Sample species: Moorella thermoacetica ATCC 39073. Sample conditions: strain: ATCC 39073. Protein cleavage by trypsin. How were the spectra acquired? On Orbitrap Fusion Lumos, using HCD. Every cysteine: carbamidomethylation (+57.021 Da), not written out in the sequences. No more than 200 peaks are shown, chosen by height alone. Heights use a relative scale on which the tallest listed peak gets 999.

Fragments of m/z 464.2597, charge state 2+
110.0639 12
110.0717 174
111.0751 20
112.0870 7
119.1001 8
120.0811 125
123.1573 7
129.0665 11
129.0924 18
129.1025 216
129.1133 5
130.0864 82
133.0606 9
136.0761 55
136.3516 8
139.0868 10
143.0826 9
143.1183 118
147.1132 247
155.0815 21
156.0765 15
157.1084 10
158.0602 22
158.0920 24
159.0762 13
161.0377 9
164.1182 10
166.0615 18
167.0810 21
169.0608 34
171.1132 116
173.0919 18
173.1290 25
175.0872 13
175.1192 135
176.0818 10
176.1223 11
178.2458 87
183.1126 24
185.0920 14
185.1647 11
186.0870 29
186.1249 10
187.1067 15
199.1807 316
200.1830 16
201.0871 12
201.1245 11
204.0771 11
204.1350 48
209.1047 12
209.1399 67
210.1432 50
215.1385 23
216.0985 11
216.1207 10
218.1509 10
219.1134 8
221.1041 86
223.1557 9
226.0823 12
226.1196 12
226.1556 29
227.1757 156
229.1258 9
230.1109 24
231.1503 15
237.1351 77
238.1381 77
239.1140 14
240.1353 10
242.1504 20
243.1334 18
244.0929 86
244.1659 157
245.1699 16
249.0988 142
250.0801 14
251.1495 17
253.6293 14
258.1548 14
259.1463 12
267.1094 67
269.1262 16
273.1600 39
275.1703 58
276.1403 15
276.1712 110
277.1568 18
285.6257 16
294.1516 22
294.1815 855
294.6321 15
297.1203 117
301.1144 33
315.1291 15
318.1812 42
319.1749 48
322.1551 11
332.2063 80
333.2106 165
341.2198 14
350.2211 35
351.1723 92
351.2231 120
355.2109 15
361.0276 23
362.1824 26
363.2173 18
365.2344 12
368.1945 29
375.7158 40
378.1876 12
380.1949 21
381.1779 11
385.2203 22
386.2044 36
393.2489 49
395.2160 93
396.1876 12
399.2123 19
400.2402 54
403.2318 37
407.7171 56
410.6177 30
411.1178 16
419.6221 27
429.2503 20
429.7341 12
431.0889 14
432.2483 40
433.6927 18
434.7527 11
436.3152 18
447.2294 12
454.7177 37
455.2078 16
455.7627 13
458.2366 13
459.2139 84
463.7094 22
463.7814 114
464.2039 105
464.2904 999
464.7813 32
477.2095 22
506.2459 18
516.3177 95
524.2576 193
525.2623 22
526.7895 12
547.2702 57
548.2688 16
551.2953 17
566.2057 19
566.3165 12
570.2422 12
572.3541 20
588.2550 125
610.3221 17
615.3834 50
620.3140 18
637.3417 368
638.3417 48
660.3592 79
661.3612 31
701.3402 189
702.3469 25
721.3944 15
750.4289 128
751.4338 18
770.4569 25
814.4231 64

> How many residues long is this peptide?
It has 7 residues.

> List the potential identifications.
ILIEHM[Oxidation]R, almost certain

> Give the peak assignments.
175.12 is y1, 322.16 is y2, 459.21 is y3, 588.26 is y4, 294.63 is y4^2, 701.34 is y5, 351.17 is y5^2, 814.42 is y6, 407.72 is y6^2, 227.18 is b2, 157.11 is y1-H2O, 158.09 is y1-NH3, 258.15 is y2-CH4SO, 395.22 is y3-CH4SO, 524.26 is y4-CH4SO, 570.24 is y4-H2O, 285.63 is y4-H2O^2, 637.34 is y5-CH4SO, 319.17 is y5-CH4SO^2, 750.43 is y6-CH4SO, 375.72 is y6-CH4SO^2, 368.19 is b6-H2O^2, 199.18 is a2, 110.07 is imm(H), 112.09 is imm(R-NH3), 129.11 is imm(R), 111.08 is imm(H) iso1, 176.12 is y1 iso1, 200.18 is a2 iso1, 525.26 is y4-CH4SO iso1, 638.34 is y5-CH4SO iso1, 702.35 is y5 iso1, 751.43 is y6-CH4SO iso1
Probably co-isolated: EHIDTSPK (2+, m/z 463.73): 147.11 is y1, 244.17 is y2, 267.11 is b2, 380.19 is b3, 432.25 is y4, 547.27 is y5, 660.36 is y6